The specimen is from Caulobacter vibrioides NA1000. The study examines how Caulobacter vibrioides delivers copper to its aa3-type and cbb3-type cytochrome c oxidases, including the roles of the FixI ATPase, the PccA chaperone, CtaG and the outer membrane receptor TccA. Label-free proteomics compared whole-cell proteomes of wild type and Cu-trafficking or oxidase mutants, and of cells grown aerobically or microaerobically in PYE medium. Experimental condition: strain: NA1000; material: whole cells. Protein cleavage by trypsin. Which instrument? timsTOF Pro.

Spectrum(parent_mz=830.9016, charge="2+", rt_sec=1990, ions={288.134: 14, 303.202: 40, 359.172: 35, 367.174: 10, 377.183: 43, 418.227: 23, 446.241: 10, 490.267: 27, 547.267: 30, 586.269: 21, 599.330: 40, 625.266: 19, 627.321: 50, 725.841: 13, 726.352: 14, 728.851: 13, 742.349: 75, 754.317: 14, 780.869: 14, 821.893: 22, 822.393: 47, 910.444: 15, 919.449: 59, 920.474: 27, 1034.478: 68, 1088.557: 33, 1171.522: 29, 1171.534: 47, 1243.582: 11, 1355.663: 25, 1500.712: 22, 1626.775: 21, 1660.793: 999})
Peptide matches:
- GFTALHDPAGFEN[+0.9840]GVK - 0.99
PTMs: deamidation on N13
Chemical formula: C75H109N19O24
Calculated mass: 1659.7893 Da
Precursor mass error: -0.4 ppm
Cleavages seen: 11 of 15
Protein: Carboxymethylenebutenolidase (CCNA_00511, A0A0H3C611)
Measured neutral mass: 1659.789 Da
Fragment annotation: b3-H2O (288.134), y3 (303.202), b4-H2O (359.172), b4 (377.183), y4 (418.227), b5 (490.267), y5 (547.267), y11(2+) (586.269), a6 (599.330), b6 (627.321), y14(2+) (728.851), b7 (742.349), parent-H2O(2+) (821.893), y8 (822.393), b9 (910.444), y9 (919.449), y10 (1034.478), y11 (1171.534), b12 (1243.582), y13 (1355.663), parent (1660.793)